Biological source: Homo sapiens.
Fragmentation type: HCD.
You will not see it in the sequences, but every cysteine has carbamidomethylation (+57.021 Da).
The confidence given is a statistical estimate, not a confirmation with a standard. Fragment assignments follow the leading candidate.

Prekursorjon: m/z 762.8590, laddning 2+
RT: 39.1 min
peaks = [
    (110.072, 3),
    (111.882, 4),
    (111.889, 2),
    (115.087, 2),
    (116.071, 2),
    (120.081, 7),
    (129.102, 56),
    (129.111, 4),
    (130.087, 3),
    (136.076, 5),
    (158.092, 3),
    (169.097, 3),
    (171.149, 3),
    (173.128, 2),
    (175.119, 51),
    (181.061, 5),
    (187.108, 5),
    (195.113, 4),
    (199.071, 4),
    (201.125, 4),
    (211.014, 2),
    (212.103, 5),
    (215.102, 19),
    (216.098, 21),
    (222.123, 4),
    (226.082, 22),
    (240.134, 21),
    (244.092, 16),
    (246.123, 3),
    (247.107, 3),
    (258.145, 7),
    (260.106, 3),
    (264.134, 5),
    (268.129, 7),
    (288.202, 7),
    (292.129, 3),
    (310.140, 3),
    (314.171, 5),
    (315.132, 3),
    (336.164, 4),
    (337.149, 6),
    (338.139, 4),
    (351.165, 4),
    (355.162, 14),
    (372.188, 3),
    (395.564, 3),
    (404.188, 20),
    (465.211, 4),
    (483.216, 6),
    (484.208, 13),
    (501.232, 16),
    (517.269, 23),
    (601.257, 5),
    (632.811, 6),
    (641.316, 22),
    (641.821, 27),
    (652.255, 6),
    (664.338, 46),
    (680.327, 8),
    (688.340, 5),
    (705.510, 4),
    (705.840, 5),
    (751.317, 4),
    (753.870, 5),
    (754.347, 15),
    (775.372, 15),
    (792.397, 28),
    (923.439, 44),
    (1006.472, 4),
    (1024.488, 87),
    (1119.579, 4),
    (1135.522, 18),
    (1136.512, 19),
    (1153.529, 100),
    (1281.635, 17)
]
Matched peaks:
| m/z | ion |
|---|---|
| 175.119 | y1 |
| 404.188 | y3 |
| 517.269 | y4 |
| 664.338 | y5 |
| 792.397 | y6 |
| 923.439 | y7 |
| 1024.488 | y8 |
| 1153.529 | y9 |
| 1281.635 | y10 |
| 641.316 | y10^2 |
| 705.840 | y11^2 |
| 244.092 | b2 |
| 372.188 | b3 |
| 501.232 | b4 |
| 158.092 | y1-NH3 |
| 775.372 | y6-NH3 |
| 1006.472 | y8-H2O |
| 1135.522 | y9-H2O |
| 1136.512 | y9-NH3 |
| 226.082 | b2-H2O |
| 355.162 | b3-NH3 |
| 483.216 | b4-H2O |
| 484.208 | b4-NH3 |
| 216.098 | a2 |
| 754.347 | p-NH3^2 |
| 240.134 | internal EK-H2O |
| 258.145 | internal EK |
| 260.106 | internal MQ |
| 120.081 | imm. F |
| 641.821 | y10^2+i |
Candidate sequences:
- NEKETMQFLNDR 99%
Modifications: none | Elemental formula: C63H101N19O23S | Calculated mass: 1523.7038 Da | Explained intensity: 73% | Neutral mass: 1523.703 Da